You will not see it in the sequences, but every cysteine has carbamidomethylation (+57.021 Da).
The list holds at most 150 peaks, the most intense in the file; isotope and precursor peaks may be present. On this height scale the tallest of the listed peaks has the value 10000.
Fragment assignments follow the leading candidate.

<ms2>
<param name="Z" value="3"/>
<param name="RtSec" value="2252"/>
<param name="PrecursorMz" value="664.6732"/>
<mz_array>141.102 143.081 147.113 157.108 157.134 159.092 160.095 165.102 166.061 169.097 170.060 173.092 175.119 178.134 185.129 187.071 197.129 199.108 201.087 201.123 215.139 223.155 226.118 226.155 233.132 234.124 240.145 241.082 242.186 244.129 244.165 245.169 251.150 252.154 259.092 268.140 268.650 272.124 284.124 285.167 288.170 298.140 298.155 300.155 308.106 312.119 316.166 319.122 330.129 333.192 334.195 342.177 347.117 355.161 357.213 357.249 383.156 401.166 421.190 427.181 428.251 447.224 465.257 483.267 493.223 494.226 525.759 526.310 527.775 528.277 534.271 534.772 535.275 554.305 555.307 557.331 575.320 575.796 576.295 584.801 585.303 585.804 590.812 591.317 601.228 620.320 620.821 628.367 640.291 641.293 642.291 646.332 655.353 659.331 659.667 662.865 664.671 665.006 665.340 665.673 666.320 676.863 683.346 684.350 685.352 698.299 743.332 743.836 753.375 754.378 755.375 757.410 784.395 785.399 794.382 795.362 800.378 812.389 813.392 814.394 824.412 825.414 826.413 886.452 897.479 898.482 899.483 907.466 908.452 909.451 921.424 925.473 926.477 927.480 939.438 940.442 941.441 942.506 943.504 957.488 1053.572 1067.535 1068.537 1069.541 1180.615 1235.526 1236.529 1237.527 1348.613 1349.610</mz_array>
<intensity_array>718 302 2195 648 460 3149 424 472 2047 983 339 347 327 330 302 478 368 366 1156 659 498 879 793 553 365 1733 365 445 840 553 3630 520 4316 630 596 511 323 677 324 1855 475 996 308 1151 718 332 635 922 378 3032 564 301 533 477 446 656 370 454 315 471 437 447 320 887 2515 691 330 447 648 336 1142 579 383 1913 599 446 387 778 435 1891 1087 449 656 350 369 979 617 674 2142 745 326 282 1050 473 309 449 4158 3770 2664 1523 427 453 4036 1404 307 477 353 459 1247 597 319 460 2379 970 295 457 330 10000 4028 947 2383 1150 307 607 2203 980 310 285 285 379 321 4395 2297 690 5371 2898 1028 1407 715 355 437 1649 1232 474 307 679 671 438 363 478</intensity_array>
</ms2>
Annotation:
- y1, 147.113
- internal-AL-CO, 157.134
- immonium W, 159.092
- immonium W M+1, 160.095
- internal-TA, 173.092
- internal-AL, 185.129
- internal-DA, 187.071
- internal-PT, 199.108
- internal-AE, 201.087
- internal-QP, 226.118
- b4-H2O++, 233.132
- internal-EE-H2O, 241.082
- internal-LK, 242.186
- internal-KD, 244.129
- internal-EE, 259.092
- b2-NH3, 268.140
- b5-H2O++, 268.650
- b2, 285.167
- internal-DAL, 300.155
- internal-FC, 308.106
- internal-AEE-H2O, 312.119
- y2-NH3, 316.166
- internal-CW-CO, 319.122
- internal-AEE, 330.129
- y2, 333.192
- y2 M+1, 334.195
- b6++, 342.177
- internal-CW, 347.117
- internal-LKD, 357.213
- internal-LFC, 421.190
- internal-LKDA, 428.251
- internal-DALF, 447.224
- b4-H2O, 465.257
- b4, 483.267
- y3, 493.223
- y3 M+1, 494.226
- y8-NH3++, 525.759
- a5, 526.310
- y8++, 534.271
- y8++ M+1, 534.772
- y8++ M+2, 535.275
- b5, 554.305
- b5 M+1, 555.307
- b10-H2O++, 575.796
- b10-H2O++ M+1, 576.295
- b10++, 584.801
- b10++ M+1, 585.303
- b10++ M+2, 585.804
- y9++, 590.812
- y9++ M+1, 591.317
- b11++, 620.320
- b11++ M+1, 620.821
- y4, 640.291
- y4 M+1, 641.293
- y4 M+2, 642.291
- y10-H2O++, 646.332
- a6, 655.353
- prec+++, 664.671
- prec+++ M+1, 665.006
- prec+++ M+2, 665.340
- prec+++ M+3, 665.673
- b6-NH3, 666.320
- b12++, 676.863
- b6, 683.346
- b6 M+1, 684.350
- b6 M+2, 685.352
- y5, 753.375
- y5 M+1, 754.378
- y5 M+2, 755.375
- a7, 784.395
- a7 M+1, 785.399
- b7-H2O, 794.382
- b7-NH3, 795.362
- b7, 812.389
- b7 M+1, 813.392
- b7 M+2, 814.394
- y6, 824.412
- y6 M+1, 825.414
- y6 M+2, 826.413
- a8, 897.479
- a8 M+1, 898.482
- a8 M+2, 899.483
- b8-H2O, 907.466
- b8-NH3, 908.452
- y15-H2O++, 909.451
- y7-H2O, 921.424
- b8, 925.473
- b8 M+1, 926.477
- b8 M+2, 927.480
- y7, 939.438
- y7 M+1, 940.442
- y7 M+2, 941.441
- b9, 1053.572
- y8, 1067.535
- y8 M+1, 1068.537
- y8 M+2, 1069.541
- y9, 1180.615
Leading candidate: RQPTAEELKDALFCWK 0.99
Modified residues: only the fixed ones
Molecular formula: C89H138N24O26S
Theoretical neutral mass: 1990.9935 Da
Error: +2.2 ppm
Share of listed intensity explained: 76%
Species: Aliivibrio salmonicida
Measured neutral mass: 1990.998 Da
Residues whose order the peaks leave open: R1-Q2, P3-T4

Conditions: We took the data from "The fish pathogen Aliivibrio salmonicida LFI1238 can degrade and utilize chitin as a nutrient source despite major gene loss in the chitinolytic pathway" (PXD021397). Source organism: Aliivibrio salmonicida LFI1238. Cultures in minimal medium with 1% beta-chitin harvested at mid-exponential phase; supernatant, pellet and chitin-bound fractions; BugBuster lysis, TCA precipitation, short SDS-gel cleanup, in-gel trypsin digestion, C18 ZipTip; label-free LC-MS/MS on Q Exactive. Sample details: strain: LFI1238; medium: minimal medium with 1% beta-chitin as sole carbon source; time: mid-exponential phase. The peptides result from digestion with trypsin. Recorded with HCD fragmentation (instrument: Q Exactive).